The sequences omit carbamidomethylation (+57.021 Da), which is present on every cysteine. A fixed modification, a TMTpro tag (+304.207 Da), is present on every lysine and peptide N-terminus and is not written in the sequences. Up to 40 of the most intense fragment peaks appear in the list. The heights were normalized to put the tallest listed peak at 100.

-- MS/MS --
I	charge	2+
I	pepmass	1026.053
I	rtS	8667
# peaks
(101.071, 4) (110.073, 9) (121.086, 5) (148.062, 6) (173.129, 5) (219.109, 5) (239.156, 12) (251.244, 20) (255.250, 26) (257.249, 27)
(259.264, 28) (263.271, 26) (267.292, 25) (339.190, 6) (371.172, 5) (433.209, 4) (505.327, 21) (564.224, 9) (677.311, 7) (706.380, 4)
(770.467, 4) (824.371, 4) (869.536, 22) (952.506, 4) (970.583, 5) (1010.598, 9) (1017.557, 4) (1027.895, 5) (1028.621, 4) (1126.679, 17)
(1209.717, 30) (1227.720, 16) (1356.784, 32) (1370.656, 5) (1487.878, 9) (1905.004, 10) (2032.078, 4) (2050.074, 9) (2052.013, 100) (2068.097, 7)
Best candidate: TVPPAVTGVTFLSGGQSE [0.99]
Intensity explained: 34%
Backbone bonds with an ion: 9 of 17
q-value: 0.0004
Taxon: Cricetulus griseus
Precursor neutral mass: 2050.091 Da
Residues whose order the peaks leave open: T1-V2, P3-A5, G8-V9, S13-S17
Annotated peaks:
1356.784  b11-H2O
1209.717  b10-H2O
869.536  b6
505.327  b2
1126.679  b9
1227.720  b10
564.224  y6
1487.878  b12
677.311  y7
148.062  y1
970.583  b7
101.071  immonium Q
770.467  b5
824.371  y8

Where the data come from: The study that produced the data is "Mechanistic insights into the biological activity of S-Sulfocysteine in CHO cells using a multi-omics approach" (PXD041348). Sampled organism(s): Cricetulus griseus. Conditions of this sample: run type: fraction series; strain: CHO-K1 GS; material: cells; extract: tryptic peptides, high pH reversed-phase fraction; fraction: fraction 3. Proteins were proteolysed with trypsin. Instrument = timsTOF Pro.